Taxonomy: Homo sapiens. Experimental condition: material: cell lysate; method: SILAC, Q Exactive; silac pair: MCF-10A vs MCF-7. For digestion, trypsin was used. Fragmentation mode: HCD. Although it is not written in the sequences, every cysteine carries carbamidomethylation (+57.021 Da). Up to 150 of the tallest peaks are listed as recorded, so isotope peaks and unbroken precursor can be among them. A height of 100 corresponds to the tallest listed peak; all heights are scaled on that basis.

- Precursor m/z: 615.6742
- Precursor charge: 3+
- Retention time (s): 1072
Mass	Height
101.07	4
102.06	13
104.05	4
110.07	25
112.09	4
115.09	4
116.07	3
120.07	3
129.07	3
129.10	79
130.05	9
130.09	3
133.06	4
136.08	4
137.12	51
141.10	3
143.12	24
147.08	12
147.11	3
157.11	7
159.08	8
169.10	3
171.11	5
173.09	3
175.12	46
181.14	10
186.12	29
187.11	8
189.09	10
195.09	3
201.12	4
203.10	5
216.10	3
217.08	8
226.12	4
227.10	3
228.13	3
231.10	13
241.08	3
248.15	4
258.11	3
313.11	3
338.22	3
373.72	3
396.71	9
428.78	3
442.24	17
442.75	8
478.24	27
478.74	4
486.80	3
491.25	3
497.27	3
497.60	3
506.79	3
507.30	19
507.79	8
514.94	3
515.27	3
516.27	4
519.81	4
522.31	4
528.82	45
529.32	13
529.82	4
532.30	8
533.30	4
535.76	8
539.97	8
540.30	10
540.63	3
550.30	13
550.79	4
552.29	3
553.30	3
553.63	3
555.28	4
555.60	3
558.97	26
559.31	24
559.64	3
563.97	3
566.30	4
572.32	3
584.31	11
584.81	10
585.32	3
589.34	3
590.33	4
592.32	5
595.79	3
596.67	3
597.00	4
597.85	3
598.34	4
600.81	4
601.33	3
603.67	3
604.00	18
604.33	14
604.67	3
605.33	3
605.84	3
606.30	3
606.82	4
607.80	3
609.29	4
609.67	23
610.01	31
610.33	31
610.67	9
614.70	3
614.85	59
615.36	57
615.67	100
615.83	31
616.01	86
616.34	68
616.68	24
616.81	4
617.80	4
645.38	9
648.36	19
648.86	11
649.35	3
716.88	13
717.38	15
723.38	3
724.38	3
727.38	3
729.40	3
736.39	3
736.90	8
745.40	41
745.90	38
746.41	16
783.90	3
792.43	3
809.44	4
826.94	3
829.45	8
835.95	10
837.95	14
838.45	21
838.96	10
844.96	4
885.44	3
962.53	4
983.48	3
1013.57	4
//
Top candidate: GLGKGHKFHHTIGGSRR (confidence 0.99)
Modified residues: none
Chemical formula: C80H129N31O20
Mass error: -1.2 ppm
Intensity explained: 32%
Bond coverage: 12 of 16
From protein: Large ribosomal subunit protein eL15 (RPL15, P61313)
Protein positions: 173-189
Protein's organism: Homo sapiens
Measured neutral mass: 1844.001 Da
Order taken from the database: F8-H9, G13-R16
Explained peaks: 110.07 imm H, 112.09 imm R-NH3, 143.12 a2, 157.11 y1-H2O, 171.11 b2, 175.12 y1, 228.13 b3, 338.22 b4-H2O, 373.72 y7(2+), 442.24 y8(2+), 442.75 y8(2+)+i, 532.30 y5, 539.97 y14(3+), 540.30 y14(3+)+i, 540.63 y14(3+)+2i, 550.30 b6, 558.97 y15(3+), 559.31 y15(3+)+i, 559.64 y15(3+)+2i, 584.31 y10(2+), 584.81 y10(2+)+i, 596.67 y16(3+), 597.00 y16(3+)+i, 609.67 prec-H2O(3+), 610.01 prec-NH3(3+), 645.38 y6, 648.36 y11(2+), 648.86 y11(2+)+i, 716.88 y12(2+), 717.38 y12(2+)+i, 729.40 y7-NH3, 736.39 y13-H2O(2+), 745.40 y13(2+), 745.90 y13(2+)+i, 809.44 y14(2+), 826.94 b16-H2O(2+), 829.45 y15-NH3(2+), 835.95 b16(2+), 837.95 y15(2+), 838.45 y15(2+)+i, 838.96 y15(2+)+2i, 962.53 b9